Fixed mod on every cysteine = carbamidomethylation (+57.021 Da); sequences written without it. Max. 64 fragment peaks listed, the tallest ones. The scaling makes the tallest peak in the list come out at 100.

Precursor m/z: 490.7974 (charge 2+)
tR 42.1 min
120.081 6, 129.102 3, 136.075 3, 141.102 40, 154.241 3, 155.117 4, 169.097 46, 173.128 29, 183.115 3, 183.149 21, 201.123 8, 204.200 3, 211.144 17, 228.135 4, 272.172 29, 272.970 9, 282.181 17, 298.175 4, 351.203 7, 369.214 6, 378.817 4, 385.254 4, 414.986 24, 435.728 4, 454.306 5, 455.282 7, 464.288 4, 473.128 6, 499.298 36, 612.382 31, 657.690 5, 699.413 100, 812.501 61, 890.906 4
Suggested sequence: APLSINIPR
Confidence: 0.99
Next best: none in contention
Modifications: none | Chemical formula: C44H77N13O12 | Calculated mass: 979.5815 Da | Mass error: -1.2 ppm | Matched intensity: 85% | Protein: Serine/threonine-protein phosphatase 2A regulatory subunit B'' subunit alpha (PPP2R3A, Q06190) | Taxon: Homo sapiens | Residues whose order the peaks leave open: P8-R9
Ions assigned: y6 699.413, y7 812.501, b2 169.097, a2 141.102, y4 499.298, y5 612.382, internal LS-CO 173.128, y2 272.172, internal PL-CO 183.149, b3 282.181, internal PL 211.144, internal LS 201.123, b4-H2O 351.203, y8 2+ 455.282, b4 369.214, y3 385.254, b5-H2O 464.288, internal PLS 298.175, internal IN 228.135, internal LS-H2O 183.115

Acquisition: Species: Homo sapiens. Method used for fragmentation: HCD.